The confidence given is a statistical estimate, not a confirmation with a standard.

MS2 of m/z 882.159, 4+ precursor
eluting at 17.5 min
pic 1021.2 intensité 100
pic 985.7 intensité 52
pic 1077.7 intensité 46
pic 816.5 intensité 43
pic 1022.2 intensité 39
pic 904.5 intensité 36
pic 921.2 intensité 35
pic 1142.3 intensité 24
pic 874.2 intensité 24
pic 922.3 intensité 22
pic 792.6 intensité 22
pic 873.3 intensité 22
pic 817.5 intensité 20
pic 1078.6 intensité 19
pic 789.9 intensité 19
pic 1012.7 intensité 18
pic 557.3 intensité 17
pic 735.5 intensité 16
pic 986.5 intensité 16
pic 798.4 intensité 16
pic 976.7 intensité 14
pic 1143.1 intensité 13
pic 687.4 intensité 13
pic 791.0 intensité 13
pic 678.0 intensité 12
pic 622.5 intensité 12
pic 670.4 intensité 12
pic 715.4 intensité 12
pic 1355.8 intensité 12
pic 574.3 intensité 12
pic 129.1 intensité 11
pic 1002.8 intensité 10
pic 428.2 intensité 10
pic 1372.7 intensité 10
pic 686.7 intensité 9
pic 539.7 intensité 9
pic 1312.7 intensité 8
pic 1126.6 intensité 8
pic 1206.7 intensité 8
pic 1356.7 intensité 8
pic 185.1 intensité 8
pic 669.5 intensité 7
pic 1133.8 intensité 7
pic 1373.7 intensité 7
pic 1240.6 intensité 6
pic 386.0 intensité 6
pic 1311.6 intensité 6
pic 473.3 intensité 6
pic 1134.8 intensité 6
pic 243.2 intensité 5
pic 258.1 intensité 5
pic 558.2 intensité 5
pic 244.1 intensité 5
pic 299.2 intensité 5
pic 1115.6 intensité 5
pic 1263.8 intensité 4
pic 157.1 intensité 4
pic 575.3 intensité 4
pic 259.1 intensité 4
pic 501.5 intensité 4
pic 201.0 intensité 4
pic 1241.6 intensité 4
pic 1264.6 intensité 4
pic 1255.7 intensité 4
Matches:
1. LEKGESATPSNEEIAEEQNGTANGFSETNSKEK (99%)
Elemental formula: C144H229N41O62; Intensity explained: 62%; Cleavages seen: 17 of 32; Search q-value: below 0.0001; Taxon: Mus musculus; Precursor neutral mass: 3524.607 Da; Stretches of unproven order: L1-E2, K3-G4, S6-A7, P9-S10, E17-Q18, G20-T21, G24-K33
Identified fragments:
| m/z | ion |
|---|---|
| 129.1 | y1-H2O |
| 243.2 | b2 |
| 258.1 | y2-H2O |
| 428.2 | b4 |
| 473.3 | y4-H2O |
| 557.3 | b5 |
| 558.2 | b5 iso1 |
| 622.5 | b12²⁺ |
| 686.7 | b13²⁺ |
| 715.4 | b7 |
| 735.5 | y14²⁺ |
| 792.6 | y15²⁺ |
| 798.4 | b8-H2O |
| 816.5 | b8 |
| 817.5 | b8 iso1 |
| 904.5 | y25³⁺ or y8-H2O |
| 921.2 | y17²⁺ |
| 976.7 | y18-H2O²⁺ |
| 985.7 | y18²⁺ |
| 1021.2 | y19²⁺ |
| 1077.7 | y20²⁺ |
| 1126.6 | y10 |
| 1142.3 | y21²⁺ |
| 1206.7 | y22²⁺ |
| 1240.6 | y11 |
| 1241.6 | y11 iso1 |
| 1263.8 | y23²⁺ |
| 1311.6 | y12 |
| 1355.8 | y25²⁺ |
| 1372.7 | b13 |
| 1373.7 | b13 iso1 |

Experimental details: The sample is from Mus musculus. The sample: strain: TX1072 female embryonic stem cell line or derived clone; material: embryonic stem cell nuclear extract; extract: anti-FLAG immunoprecipitation, on-bead digest. The peptides result from digestion with trypsin. Spectra were recorded on Orbitrap Fusion using HCD fragmentation. MS2 resolution: low (0.5 m/z tolerance).